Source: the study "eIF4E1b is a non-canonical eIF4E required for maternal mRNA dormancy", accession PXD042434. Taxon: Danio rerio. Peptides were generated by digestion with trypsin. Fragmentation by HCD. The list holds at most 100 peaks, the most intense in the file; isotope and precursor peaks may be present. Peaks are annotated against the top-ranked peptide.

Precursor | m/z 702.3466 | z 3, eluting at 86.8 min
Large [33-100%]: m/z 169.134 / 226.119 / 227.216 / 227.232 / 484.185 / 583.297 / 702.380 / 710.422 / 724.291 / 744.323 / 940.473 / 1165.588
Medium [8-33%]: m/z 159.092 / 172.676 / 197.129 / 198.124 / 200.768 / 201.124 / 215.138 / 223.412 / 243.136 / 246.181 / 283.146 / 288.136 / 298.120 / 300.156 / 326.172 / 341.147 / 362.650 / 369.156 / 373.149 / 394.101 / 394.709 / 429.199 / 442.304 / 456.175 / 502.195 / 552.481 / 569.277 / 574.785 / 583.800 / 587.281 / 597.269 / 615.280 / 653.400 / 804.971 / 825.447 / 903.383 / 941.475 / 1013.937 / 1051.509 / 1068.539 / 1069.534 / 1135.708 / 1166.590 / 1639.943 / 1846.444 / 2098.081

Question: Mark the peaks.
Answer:
- Imm-W, 159.092
- internal PV-CO, 169.134
- internal PV, 197.129
- internal PQ-CO, 198.124
- internal LE-CO, 215.138
- internal PQ, 226.119
- internal LE, 243.136
- y2, 246.181
- a2, 288.136
- b2-H2O, 298.120
- internal ADL, 300.156
- internal EPV, 326.172
- internal PQD, 341.147
- b3-H2O, 369.156
- internal WAD, 373.149
- internal ADLE, 429.199
- y4, 442.304
- internal PQDD, 456.175
- b4-H2O, 484.185
- b4, 502.195
- y11-NH3²⁺, 574.785
- y11²⁺, 583.297
- y11²⁺ isotope, 583.800
- a5, 587.281
- b5-H2O, 597.269
- b5, 615.280
- y6, 653.400
- y7, 710.422
- b6, 744.323
- y8, 825.447
- y9, 940.473
- y9 isotope, 941.475
- y10-NH3, 1051.509
- y10, 1068.539
- y10 isotope, 1069.534
- y11, 1165.588
- y11 isotope, 1166.590

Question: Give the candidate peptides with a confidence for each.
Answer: EWADLEPVPQDDGPNPVVK (confidence 0.99)

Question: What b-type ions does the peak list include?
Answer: b4, b5 and b6.